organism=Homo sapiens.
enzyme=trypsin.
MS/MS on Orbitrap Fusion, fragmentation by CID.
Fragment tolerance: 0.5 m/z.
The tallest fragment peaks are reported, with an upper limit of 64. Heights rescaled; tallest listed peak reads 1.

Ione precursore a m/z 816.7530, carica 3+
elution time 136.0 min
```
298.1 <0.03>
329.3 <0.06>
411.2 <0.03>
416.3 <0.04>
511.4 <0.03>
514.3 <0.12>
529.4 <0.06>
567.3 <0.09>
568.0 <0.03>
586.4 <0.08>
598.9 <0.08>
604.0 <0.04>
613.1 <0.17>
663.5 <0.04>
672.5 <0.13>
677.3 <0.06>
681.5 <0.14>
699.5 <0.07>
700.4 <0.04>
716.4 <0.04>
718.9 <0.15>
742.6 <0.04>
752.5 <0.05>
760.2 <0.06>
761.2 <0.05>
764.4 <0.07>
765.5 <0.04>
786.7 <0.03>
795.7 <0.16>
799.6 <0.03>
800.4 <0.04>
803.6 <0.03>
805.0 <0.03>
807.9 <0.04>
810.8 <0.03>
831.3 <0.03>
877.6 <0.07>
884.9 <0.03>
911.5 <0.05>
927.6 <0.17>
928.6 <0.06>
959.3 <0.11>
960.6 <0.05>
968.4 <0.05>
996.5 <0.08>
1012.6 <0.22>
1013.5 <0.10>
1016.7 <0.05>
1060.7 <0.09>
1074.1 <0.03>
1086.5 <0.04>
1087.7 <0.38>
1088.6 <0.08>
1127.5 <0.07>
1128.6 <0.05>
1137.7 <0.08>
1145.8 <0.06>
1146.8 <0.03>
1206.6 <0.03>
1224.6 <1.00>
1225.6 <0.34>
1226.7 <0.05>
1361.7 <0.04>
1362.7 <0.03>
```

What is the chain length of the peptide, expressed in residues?
Residue count: 19.

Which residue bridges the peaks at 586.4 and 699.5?
The spacing comes out at 113.1. That corresponds to leucine or isoleucine (L/I), residue mass 113.1.

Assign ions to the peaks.
y4 514.3 | y5 +Y 677.3 | y6 +S 764.4 | y7 +F 911.5 | y8 +T 1012.6 | y9 +D 1127.5 | y10 +P 1224.6 | y11 +H 1361.7 | y16²⁺ 960.6 | y18²⁺ +SL 1060.7 | b1 +[+229.1629]-V 329.3 | b2 +S 416.3 | b3 +L 529.4 | b4 +G 586.4 | b5 +I 699.5 | b7 +DI 927.6 | b8 +C[+57.0215] 1087.7 | b11²⁺ +HPD 718.9 | b18²⁺ 1137.7 | b3-H2O 511.4 | b15-H2O²⁺ 959.3 | b9²⁺ or y10²⁺ 613.1 | y11-H2O²⁺ or y17-H2O³⁺ 672.5 | y11²⁺ or b5-H2O 681.5 | b5 13C 700.4 | y6 13C 765.5 | b7 13C 928.6 | y8 13C 1013.5 | b8 13C 1088.6 | y10 13C 1225.6 | y11 13C 1362.7

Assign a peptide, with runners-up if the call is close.
[+229.1629]-VSLGIDIC[+57.0215]HPDTFSYPIER - secure, 99%

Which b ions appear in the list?
b1, b2, b3, b4, b5, b7, b8, b11 and b18.

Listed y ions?
y4, y5, y6, y7, y8, y9, y10, y11, y16 and y18.

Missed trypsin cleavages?
No missed cleavages.